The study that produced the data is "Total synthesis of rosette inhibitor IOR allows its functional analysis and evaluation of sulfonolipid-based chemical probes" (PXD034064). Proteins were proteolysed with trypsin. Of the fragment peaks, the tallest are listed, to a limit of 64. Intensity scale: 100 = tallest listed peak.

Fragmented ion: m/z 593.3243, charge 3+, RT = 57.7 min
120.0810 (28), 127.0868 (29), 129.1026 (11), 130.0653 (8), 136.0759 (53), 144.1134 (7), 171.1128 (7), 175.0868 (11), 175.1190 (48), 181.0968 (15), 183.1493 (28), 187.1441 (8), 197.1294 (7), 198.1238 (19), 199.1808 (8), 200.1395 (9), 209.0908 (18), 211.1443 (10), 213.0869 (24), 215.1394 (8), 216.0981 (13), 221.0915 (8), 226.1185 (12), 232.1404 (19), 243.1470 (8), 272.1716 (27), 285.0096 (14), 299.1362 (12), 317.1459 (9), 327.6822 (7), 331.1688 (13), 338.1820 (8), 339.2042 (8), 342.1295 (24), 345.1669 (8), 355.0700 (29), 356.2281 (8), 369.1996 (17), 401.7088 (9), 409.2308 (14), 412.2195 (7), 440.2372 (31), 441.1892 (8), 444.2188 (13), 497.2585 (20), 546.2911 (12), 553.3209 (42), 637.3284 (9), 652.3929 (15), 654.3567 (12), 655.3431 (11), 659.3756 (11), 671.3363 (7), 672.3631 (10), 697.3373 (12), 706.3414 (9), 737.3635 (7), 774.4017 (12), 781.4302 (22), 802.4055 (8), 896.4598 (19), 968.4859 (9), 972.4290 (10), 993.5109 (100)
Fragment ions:
175.1190  y1
369.1996  y3
440.2372  y4
553.3209  y5
652.3929  y6
781.4302  y7
896.4598  y8
993.5109  y9
497.2585  y9^2
243.1470  b2
356.2281  b3
672.3631  b6
226.1185  b2-NH3
339.2042  b3-NH3
654.3567  b6-H2O
655.3431  b6-NH3
327.6822  b6-H2O^2
144.1134  a1
299.1362  int. TNT-H2O
317.1459  int. TNT
342.1295  int. PDE
Candidates, best first:
#1 K[+43.0058]ALTNTLPDEVLAGHR | 0.50
#2 [+43.0058]-KALTNTLPDEVLAGHR | 0.35
These differ only in where the modification sits.
Neutral mass: 1776.951 Da